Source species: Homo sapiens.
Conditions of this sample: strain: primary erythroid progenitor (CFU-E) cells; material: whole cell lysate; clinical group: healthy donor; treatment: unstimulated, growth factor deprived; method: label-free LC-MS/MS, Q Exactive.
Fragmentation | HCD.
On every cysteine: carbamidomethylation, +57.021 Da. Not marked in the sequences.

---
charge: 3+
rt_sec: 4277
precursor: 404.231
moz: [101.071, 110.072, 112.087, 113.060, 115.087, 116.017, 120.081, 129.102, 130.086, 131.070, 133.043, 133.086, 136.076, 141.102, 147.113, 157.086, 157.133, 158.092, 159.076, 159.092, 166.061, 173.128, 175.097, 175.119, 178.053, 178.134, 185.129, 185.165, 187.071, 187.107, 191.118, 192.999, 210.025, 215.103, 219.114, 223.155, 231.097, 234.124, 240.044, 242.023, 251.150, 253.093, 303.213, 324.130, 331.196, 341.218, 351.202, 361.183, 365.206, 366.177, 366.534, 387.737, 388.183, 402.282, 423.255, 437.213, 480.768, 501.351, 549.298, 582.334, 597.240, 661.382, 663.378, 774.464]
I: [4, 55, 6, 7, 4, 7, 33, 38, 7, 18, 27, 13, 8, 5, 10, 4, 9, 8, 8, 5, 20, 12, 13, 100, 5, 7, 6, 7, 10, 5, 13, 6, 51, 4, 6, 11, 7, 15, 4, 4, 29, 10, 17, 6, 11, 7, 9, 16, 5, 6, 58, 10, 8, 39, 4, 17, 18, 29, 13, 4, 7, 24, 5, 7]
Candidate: LHDALCVVKR
Match probability: 0.99
Mods: only the fixed ones | Elemental formula: C52H91N17O14S | Theoretical neutral mass: 1209.6652 Da | Backbone bonds with an ion: 9 of 9 | Protein's organism: Homo sapiens | Neutral mass: 1209.671 Da | Residues the ladder does not order: none
Marked peaks:
mz,ion
110.072,Imm-H
112.087,Imm-R-NH3
133.043,Imm-C(cam)
157.133,internal AL-CO
158.092,y1-NH3
159.076,internal DA-CO
175.119,y1
185.129,internal AL
187.071,internal DA
219.114,b4^2
223.155,a2
251.150,b2
253.093,internal HD
303.213,y2
324.130,internal HDA
331.196,y5^2
366.177,b3
366.534,y9^3
387.737,y6^2
402.282,y3
423.255,y7^2
437.213,b4
480.768,y8^2
501.351,y4
549.298,y9^2
661.382,y5
774.464,y6